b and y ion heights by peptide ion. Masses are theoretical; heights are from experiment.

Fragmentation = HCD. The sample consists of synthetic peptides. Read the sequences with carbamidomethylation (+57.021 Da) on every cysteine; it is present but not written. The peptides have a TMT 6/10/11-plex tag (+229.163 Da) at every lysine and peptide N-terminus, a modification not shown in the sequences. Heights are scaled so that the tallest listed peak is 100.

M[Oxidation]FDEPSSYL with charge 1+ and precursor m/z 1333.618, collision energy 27
- 377.206, 17 = b1
- 524.274, 12 = b2
- 566.282, 14 = y5
- 639.301, 67 = b3
- 695.325, 2 = y6
- 768.344, 100 = b4
- 865.396, 4 = b5
- 952.428, 11 = b6
- 957.420, 7 = y8
- 1039.460, 17 = b7
- 1202.524, 27 = b8

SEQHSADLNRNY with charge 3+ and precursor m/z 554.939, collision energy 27
- 182.081, 3 = y1
- 296.124, 1 = y2
- 317.202, 1 = b1
- 356.185, 67 = b4^2
- 399.701, 66 = b5^2
- 435.219, 19 = b6^2
- 446.245, 29 = b2
- 452.225, 3 = y3
- 476.728, 1 = y8^2
- 492.733, 43 = b7^2
- 545.257, 20 = y9^2
- 566.268, 19 = y4
- 574.303, 99 = b3
- 606.296, 5 = b9^2
- 609.286, 7 = y10^2
- 679.352, 38 = y5
- 684.347, 2 = b10^2
- 711.362, 10 = b4
- 741.368, 6 = b11^2
- 794.379, 52 = y6
- 865.416, 83 = y7
- 952.448, 100 = y8

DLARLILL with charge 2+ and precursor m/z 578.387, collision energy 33
- 132.102, 7 = y1
- 245.186, 19 = y2
- 343.213, 21 = b4^2
- 345.197, 23 = b1
- 399.755, 12 = b5^2
- 456.297, 37 = b6^2
- 458.281, 5 = b2
- 512.839, 100 = b7^2
- 529.318, 5 = b3
- 627.455, 1 = y5
- 698.492, 5 = y6
- 811.576, 21 = y7
- 911.588, 3 = b6
- 1024.672, 4 = b7

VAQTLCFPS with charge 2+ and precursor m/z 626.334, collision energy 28
- 203.103, 100 = y2
- 329.239, 2 = b1
- 350.171, 18 = y3
- 400.276, 2 = b2
- 510.202, 2 = y4
- 528.334, 7 = b3
- 629.382, 14 = b4
- 742.466, 23 = b5
- 902.497, 38 = b6
- 1049.565, 35 = b7